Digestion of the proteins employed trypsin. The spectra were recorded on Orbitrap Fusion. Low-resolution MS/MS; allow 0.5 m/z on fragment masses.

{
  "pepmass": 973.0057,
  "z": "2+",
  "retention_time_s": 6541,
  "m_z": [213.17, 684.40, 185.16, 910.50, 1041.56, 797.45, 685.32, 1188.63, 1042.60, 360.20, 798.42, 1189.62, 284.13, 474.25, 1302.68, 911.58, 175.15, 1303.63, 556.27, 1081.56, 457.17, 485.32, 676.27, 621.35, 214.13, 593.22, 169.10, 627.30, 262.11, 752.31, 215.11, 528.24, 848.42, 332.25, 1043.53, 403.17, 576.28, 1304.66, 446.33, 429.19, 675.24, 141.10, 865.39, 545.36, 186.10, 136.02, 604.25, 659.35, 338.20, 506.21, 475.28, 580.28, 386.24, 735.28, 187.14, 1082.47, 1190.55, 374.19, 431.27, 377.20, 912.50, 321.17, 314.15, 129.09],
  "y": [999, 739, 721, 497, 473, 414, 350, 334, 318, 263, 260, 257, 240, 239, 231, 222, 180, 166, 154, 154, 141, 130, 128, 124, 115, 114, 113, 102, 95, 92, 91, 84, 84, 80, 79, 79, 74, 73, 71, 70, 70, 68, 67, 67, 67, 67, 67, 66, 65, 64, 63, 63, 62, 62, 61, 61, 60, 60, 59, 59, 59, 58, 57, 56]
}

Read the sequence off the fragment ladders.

The precursor has m/z 973.0057 and charge 2+, which gives a neutral mass of 1943.997 Da.

y-ion ladder, read starting at the C-terminus, from H2O plus a proton (19.018):
y1 175.15: +156.13 = R
y2 338.20: +163.05 = Y
y3 485.32: +147.12 = F
y4 556.27: +70.95 = A
y5 627.30: +71.03 = A
y6 684.40: +57.10 = G
y7 797.45: +113.05 = L/I
y8 910.50: +113.05 = L/I
y9 1041.56: +131.06 = M
y10 1188.63: +147.07 = F
y11 1302.68: +114.05 = N
The last y ion falls 642.32 short of MH+, which corresponds to an open gap

Take a proton (1.007) as the start and read the b series from the N-terminus:
b2 213.17: +212.16 = a gap that fits D + P, or L/I + V (order open)
b3 284.13: +70.96 = A

Between the cleavages of b 284.13 and y 1302.68, by the precursor mass: 359.20 = an open gap

Result: <212.16>A<359.20>NFMLLGAAFYR, incomplete where a mass is shown. L = Leu or Ile.

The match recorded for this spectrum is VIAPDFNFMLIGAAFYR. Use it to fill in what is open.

Gap 212.16 -> VI (212.152)
Gap 359.20 -> PDF (359.148)
Total: 1943.997 Da calculated, 1943.997 Da from the precursor.

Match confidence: 99%
Labelled peaks:
213.17 b2+
684.40 y6+
185.16 a2+
910.50 y8+
1041.56 y9+
797.45 y7+
685.32 y6+ iso1
1188.63 y10+
1042.60 y9+ iso1
798.42 y7+ iso1
1189.62 y10+ iso1
284.13 b3+
1302.68 y11+
911.58 y8+ iso1
175.15 y1+
1303.63 y11+ iso1
556.27 y4+
485.32 y3+
627.30 y5+
136.02 immonium Y
338.20 y2+
321.17 y2-NH3+